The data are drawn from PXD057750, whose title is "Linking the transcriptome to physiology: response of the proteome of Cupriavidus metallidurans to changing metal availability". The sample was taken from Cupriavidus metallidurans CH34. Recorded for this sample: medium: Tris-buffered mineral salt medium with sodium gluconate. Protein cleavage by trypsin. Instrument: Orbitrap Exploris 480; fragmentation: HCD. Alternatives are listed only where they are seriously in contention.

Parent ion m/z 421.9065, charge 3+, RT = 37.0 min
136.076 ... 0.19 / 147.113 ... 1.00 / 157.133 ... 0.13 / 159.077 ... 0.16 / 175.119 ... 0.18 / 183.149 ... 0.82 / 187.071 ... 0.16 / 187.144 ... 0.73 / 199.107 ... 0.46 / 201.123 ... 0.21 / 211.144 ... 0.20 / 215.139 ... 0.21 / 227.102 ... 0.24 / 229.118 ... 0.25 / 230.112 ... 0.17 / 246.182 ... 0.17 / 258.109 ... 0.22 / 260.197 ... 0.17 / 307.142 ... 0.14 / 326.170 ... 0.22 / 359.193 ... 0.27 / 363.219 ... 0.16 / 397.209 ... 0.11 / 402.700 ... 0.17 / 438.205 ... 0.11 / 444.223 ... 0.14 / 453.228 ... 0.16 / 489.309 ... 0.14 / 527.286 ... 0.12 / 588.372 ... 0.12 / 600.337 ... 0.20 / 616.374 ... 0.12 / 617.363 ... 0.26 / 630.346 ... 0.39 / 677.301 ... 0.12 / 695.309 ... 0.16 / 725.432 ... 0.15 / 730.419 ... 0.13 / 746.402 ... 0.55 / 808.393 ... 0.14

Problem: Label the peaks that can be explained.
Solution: 147.113 y1 +K, 246.182 y2 +V, 588.372 y5 +QTL, 725.432 y6 +H, 363.219 y6(2+), 527.286 y10(2+), 211.144 b2 +PL, 326.170 b3 +D, 397.209 b4 +A, 402.700 b8(2+), 453.228 b9(2+) +T, 444.223 b9-H2O(2+), 183.149 a2, 258.109 internal DAA

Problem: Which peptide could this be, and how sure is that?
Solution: PLDAAAHQTLVK (almost certain, 99%)

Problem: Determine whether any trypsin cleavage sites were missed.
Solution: No missed sites.

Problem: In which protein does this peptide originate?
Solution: Uncharacterized protein (Rmet_5071, Q1LD44), residues 69 to 80.

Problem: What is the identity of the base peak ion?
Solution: That peak, m/z 147.113, is y1: the last residue (K), charge 1+.